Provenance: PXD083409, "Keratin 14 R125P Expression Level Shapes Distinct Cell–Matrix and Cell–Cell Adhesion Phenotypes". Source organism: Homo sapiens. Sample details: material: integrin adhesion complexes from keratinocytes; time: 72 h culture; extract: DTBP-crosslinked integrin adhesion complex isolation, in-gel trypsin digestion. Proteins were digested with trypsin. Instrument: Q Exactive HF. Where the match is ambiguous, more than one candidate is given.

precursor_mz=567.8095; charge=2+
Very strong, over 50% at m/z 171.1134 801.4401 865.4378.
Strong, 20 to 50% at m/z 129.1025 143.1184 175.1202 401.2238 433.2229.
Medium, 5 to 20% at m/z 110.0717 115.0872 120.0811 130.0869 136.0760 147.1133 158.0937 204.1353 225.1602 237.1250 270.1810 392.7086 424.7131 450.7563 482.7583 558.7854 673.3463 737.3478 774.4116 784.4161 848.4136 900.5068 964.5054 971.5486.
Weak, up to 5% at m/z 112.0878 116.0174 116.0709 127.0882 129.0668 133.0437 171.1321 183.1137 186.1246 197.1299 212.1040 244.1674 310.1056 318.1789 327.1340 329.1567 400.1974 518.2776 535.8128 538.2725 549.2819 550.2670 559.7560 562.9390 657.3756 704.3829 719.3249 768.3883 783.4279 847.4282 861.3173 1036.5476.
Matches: no peptide assigned